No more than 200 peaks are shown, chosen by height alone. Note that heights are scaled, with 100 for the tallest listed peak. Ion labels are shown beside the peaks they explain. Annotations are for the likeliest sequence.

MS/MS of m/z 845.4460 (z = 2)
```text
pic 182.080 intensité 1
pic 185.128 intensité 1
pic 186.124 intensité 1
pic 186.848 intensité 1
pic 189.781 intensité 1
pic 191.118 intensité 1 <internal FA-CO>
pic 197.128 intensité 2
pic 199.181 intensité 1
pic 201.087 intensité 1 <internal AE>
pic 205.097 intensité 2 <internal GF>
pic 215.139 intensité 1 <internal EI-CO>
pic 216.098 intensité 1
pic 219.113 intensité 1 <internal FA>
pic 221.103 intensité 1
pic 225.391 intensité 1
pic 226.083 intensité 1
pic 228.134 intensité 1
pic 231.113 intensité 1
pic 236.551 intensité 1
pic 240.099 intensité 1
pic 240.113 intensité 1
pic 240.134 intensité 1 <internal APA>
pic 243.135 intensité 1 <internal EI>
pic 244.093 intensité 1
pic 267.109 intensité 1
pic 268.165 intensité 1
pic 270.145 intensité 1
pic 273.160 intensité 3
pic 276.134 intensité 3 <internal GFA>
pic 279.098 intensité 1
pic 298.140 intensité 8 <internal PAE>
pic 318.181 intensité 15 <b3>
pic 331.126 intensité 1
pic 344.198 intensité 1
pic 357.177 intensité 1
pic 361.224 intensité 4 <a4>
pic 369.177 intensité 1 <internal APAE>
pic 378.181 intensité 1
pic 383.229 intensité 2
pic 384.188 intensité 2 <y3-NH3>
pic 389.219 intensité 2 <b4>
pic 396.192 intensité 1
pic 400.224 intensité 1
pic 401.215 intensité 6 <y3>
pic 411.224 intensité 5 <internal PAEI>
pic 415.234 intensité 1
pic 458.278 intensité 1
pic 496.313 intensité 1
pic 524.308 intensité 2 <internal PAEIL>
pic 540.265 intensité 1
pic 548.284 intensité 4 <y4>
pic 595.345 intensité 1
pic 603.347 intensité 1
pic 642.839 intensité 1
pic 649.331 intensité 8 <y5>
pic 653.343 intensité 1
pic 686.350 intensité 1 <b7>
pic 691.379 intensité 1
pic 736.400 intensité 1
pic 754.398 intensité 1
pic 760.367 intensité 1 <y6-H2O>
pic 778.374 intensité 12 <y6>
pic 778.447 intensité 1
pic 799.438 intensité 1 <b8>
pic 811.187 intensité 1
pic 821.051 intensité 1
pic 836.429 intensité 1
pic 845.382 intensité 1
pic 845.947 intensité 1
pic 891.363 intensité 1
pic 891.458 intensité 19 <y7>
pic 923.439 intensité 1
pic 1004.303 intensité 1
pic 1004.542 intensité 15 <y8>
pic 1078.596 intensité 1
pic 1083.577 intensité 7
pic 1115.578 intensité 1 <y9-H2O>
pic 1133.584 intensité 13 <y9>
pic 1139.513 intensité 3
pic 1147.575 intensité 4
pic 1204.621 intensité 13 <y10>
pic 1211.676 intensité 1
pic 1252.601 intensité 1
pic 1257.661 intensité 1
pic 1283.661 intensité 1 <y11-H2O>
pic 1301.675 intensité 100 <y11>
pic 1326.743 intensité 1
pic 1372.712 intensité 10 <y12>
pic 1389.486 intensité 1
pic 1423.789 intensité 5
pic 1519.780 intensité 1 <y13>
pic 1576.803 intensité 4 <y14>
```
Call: IGFAPAEILETFPER
Match confidence: very strong
Modified residues: none
Elemental formula: C79H120N18O23
Monoisotopic mass: 1688.8774 Da
Cleavages seen: 12 of 14
Taxon: Saccharomyces cerevisiae
Measured neutral mass: 1688.877 Da
Order not shown by the fragments: P13-R15

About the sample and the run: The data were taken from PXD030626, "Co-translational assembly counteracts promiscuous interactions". The biological source of the sample is Saccharomyces cerevisiae. Digest: trypsin. The instrument was Orbitrap Fusion Lumos. Charge deconvolution was applied to those fragments whose charge was readable.